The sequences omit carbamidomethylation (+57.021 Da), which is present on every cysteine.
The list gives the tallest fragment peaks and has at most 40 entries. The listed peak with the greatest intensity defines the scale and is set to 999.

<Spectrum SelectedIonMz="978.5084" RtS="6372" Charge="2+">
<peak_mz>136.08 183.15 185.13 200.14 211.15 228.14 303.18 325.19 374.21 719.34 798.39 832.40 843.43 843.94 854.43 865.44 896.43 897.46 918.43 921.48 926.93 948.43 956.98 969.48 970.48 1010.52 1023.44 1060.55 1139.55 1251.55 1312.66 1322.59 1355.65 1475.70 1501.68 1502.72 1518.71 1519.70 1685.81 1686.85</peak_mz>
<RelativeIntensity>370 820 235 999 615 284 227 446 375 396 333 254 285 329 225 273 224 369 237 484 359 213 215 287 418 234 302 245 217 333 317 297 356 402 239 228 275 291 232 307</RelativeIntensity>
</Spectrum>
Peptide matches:
1. NLPIYSEEIVEMYKGK[+43.0058] 75%
2. NLPIYSEEIVEMYK[+43.0058]GK 15%
Protein match: Myosin-9 (MYH9, P35579); Position in protein: 126-141; Taxon: Homo sapiens; Measured neutral mass: 1955.002 Da
Peak assignments for the leading candidate:
y6	798.39
y7 +V	897.46
y8 +I	1010.52
y11 +SEE	1355.65
y12 +Y	1518.71
y15++ +LPI	921.48
b2 +NL	228.14
b3 +P	325.19
y12-NH3	1501.68
a2	200.14
prec-H2O++	969.48
internal-PIY	374.21
imm. Y	136.08

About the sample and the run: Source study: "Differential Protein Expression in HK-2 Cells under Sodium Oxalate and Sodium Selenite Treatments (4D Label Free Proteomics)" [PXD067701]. The sample was obtained from Homo sapiens. Proteins were subjected to digestion with trypsin. Acquisition details: instrument Q Exactive, fragmentation HCD.